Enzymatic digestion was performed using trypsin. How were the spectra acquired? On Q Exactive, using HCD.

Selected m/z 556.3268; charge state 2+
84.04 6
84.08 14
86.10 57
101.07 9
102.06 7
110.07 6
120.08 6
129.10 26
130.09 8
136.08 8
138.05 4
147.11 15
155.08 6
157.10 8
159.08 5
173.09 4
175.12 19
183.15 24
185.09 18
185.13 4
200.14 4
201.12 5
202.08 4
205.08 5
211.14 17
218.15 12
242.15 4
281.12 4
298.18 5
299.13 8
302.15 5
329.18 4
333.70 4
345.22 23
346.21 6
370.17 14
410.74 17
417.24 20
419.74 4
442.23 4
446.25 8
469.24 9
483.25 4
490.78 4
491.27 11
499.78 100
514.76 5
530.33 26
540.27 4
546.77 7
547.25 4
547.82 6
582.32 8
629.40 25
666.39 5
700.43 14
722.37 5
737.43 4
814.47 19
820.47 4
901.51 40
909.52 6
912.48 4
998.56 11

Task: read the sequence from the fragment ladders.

The precursor at m/z 556.3268 with charge 2+ has a neutral mass of 1110.639 Da.

y ladder as read from the C-terminus, with water plus a proton (19.018) as the base:
y1 147.11: +128.09 = K
y2 218.15: +71.04 = A
y3 346.21: +128.06 = Q
y4 417.24: +71.03 = A
y5 530.33: +113.09 = L/I
y6 629.40: +99.07 = V
y7 700.43: +71.03 = A
y8 814.47: +114.04 = N
y9 901.51: +87.04 = S
y10 998.56: +97.05 = P
How far from the last y ion to MH+? 113.09 = L/I

The b-ion series, read from the N-terminus, with a start of 1.007 (one proton):
b2 211.14: +210.13 = a gap, perhaps L/I + P
b3 298.18: +87.04 = S
b5 483.25: +185.07 = a gap, perhaps A + N, or G + Q
b6 582.32: +99.07 = V

Sequence matched: LPSNAVIAQAK (theoretical mass 1110.640 Da). The mass differences alone cannot distinguish L from I.

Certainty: 99%
Interpreted peaks: 147.11: y1 | 218.15: y2 | 346.21: y3 | 417.24: y4 | 530.33: y5 | 629.40: y6 | 700.43: y7 | 814.47: y8 | 901.51: y9 | 998.56: y10 | 499.78: y10^2 | 211.14: b2 | 298.18: b3 | 483.25: b5 | 582.32: b6 | 129.10: y1-H2O | 130.09: y1-NH3 | 200.14: y2-H2O | 201.12: y2-NH3 | 329.18: y3-NH3 | 490.78: y10-H2O^2 | 491.27: y10-NH3^2 | 183.15: a2 | 157.10: internal-PS-CO | 185.09: internal-PS | 185.13: internal-IA | 202.08: internal-SN | 281.12: internal-PSN-H2O | 299.13: internal-PSN | 370.17: internal-PSNA | 469.24: internal-PSNAV | 84.04: imm(Q-NH3) | 84.08: imm(K-NH3) | 86.10: imm(L/I) | 101.07: imm(Q)